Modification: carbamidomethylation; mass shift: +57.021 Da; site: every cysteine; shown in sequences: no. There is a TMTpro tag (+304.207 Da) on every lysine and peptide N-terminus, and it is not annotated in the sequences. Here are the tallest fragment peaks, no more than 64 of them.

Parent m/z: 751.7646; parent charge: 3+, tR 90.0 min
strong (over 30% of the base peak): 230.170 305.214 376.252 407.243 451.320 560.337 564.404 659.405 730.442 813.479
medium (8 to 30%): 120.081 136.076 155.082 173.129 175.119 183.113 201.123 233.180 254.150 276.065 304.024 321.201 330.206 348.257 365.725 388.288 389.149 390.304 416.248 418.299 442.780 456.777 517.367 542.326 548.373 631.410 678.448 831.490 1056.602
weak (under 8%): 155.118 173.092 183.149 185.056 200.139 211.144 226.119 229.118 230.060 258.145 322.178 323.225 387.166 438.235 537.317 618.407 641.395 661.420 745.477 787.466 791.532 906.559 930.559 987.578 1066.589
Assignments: 451.320 [y1] | 564.404 [y2] | 678.448 [y3] | 791.532 [y4] | 906.559 [y5] | 1066.589 [y6] | 376.252 [b1] | 560.337 [b3] | 659.405 [b4] | 730.442 [b5] | 831.490 [b6] | 930.559 [b7] | 987.578 [b8] | 661.420 [y3-NH3] | 542.326 [b3-H2O] | 641.395 [b4-H2O] | 813.479 [b6-H2O] | 1056.602 [b9-H2O] | 348.257 [a1] | 631.410 [a4] | 155.082 [int(AT-H2O)] | 173.092 [int(AT)] | 173.129 [int(TV-CO)] | 183.113 [int(TV-H2O)] | 201.123 [int(TV)] | 229.118 [int(DL)] | 258.145 [int(SVA)] | 276.065 [int(CD)] | 389.149 [int(ICD)] | 305.214 [intact tag]
Assignment: APSVATVGSICDLNLK 0.99
Elemental formula: C86[13C]14H171N21[15N]4O30S; Calculated monoisotopic mass: 2252.2695 Da; Intensity explained: 64%; Bonds covered: 13 of 15; Source protein: Filamin B (Flnb, A0A0G2JXT8); Location: 2105-2120; Neutral mass: 2252.272 Da; Residues whose order the peaks leave open: P2-S3, S9-I10

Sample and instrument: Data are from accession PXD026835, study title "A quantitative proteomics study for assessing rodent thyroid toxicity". Organism: Rattus norvegicus. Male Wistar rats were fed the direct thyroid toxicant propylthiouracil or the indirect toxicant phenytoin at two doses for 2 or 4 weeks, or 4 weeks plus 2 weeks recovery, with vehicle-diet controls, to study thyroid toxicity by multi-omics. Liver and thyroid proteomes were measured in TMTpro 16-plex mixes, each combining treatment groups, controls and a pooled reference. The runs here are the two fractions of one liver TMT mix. The sample: strain: Wistar (RjHan:WI), male; material: liver; fraction: 1. The proteins had been digested by trypsin. Instrument = Q Exactive HF; fragmentation = HCD.